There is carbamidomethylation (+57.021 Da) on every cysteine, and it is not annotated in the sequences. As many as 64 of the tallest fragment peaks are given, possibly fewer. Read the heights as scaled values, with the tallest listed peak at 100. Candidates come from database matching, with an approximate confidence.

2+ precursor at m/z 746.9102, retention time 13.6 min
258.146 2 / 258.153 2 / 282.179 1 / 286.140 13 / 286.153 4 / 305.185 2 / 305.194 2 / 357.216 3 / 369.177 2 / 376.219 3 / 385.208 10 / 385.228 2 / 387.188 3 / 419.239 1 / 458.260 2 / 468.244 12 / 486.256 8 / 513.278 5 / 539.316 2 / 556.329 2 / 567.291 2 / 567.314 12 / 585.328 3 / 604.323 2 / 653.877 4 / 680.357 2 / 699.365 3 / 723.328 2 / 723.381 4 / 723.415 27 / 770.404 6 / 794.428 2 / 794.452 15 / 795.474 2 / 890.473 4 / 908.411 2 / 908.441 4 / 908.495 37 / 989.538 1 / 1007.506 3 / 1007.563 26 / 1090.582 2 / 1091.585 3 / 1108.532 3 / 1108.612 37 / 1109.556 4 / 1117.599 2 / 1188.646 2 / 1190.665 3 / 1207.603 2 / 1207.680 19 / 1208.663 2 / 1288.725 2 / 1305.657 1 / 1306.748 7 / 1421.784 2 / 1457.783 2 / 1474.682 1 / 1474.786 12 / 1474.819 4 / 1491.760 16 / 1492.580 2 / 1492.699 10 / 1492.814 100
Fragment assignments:
258.15	a3
282.18	internal APL
286.14	b3
305.19	y3
357.22	a4
376.22	y4
385.21	b4
419.24	internal APLH
458.26	a5
468.24	b5-H2O
486.26	b5
513.28	y5
567.31	b6-H2O
585.33	b6
653.88	y13 2+
699.37	b7
723.42	y7
770.40	b8
794.45	y8
908.50	y9
1007.56	y10
1091.59	y11-NH3
1108.61	y11
1117.60	b11
1188.65	b12
1207.68	y12
1306.75	y13
1421.78	y14
1492.81	parent
Sequence: ADVVTVNAPLHAGTK
Estimated confidence: 99%
Elemental formula: C65H109N19O21
Matched intensity: 76%
Backbone bonds with an ion: 11 of 14
Observed mass: 1491.806 Da
Cleavage: one end was not made by the enzyme

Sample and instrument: The enzyme used for digestion was trypsin. These are CID spectra acquired on autoflex.